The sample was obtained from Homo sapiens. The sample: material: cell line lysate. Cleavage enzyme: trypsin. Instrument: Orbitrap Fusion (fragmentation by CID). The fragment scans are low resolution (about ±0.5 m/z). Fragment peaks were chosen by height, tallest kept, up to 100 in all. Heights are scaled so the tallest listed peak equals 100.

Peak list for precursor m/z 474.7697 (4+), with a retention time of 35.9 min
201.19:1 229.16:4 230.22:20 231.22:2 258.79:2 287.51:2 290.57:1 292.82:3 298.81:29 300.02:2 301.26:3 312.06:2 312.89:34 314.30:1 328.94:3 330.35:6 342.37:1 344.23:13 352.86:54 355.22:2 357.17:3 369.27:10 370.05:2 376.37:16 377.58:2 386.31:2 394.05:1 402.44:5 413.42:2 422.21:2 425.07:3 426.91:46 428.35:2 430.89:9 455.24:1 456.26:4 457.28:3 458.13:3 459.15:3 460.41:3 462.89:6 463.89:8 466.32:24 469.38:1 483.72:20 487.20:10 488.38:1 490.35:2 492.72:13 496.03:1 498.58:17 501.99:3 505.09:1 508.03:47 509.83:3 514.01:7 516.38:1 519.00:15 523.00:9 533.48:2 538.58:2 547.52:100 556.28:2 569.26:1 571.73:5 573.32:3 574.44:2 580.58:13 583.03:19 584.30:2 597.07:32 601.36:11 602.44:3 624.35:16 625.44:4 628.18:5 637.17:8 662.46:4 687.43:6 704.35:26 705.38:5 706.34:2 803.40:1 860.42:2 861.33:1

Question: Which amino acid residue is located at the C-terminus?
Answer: K, that is, lysine.

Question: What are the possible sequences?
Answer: [TMT6plex]-WAHLDIAGVMT[Dehydrated]NK[TMT6plex], probability 90%

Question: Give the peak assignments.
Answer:
ion	m/z
b3^2	312.89
y4^2	352.86
b4^2	369.27
y1	376.37
b5^2	426.91
y6^2	430.89
y7^2	466.32
b6^2	483.72
b2	487.20
b2+i	488.38
y2	490.35
b7^2	519.00
y8^2	523.00
b8^2	547.52
y3	573.32
y9^2	580.58
b9^2	597.07
b3	624.35
b3+i	625.44
y10^2	637.17
b10^2	662.46
y4	704.35
y6	860.42
y6+i	861.33

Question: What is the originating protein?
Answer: Cytosol aminopeptidase (LAP3, P28838), residues 477 to 489.